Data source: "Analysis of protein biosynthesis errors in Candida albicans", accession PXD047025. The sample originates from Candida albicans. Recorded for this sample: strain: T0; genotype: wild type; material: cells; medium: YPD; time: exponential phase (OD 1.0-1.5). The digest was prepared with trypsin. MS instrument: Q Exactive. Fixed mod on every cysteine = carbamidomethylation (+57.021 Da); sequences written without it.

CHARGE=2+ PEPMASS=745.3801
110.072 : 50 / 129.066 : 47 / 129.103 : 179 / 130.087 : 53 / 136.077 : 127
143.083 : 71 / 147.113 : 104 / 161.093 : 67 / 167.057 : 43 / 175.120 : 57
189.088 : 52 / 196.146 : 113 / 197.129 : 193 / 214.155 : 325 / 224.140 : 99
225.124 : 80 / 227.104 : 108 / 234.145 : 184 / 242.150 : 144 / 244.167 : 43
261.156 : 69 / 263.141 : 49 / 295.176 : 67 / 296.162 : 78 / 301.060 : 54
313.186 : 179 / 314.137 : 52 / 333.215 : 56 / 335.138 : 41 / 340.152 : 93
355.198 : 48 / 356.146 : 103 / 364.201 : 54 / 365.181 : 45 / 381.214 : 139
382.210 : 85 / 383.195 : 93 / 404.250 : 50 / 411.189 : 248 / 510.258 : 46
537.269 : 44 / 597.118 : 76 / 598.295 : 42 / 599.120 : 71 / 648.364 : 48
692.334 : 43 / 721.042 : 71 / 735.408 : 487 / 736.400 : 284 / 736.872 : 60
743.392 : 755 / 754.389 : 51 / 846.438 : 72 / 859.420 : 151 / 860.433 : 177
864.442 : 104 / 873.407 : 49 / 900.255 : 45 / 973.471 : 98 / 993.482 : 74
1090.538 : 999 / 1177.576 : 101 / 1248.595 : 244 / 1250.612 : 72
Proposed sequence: QLASPEEPGTVYAK
Posterior probability: 0.99
Other candidates: none
Calculated monoisotopic mass: 1488.7460 Da | Precursor error: -0.3 ppm | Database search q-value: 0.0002
Peaks accounted for: 147.11 y1, 381.21 y3, 735.41 y7, 864.44 y8, 993.48 y9, 1090.54 y10, 1177.58 y11, 1248.60 y12, 242.15 b2, 313.19 b3, 129.10 y1-H2O, 130.09 y1-NH3, 846.44 y8-H2O, 537.27 y10-NH3++, 224.14 b2-H2O, 225.12 b2-NH3, 295.18 b3-H2O, 296.16 b3-NH3, 382.21 b4-H2O, 383.20 b4-NH3, 214.16 a2, 736.87 prec-NH3++, 227.10 internal PE, 263.14 internal VY, 314.14 internal SPE, 355.20 internal PGTV, 356.15 internal PEE, 136.08 Imm-Y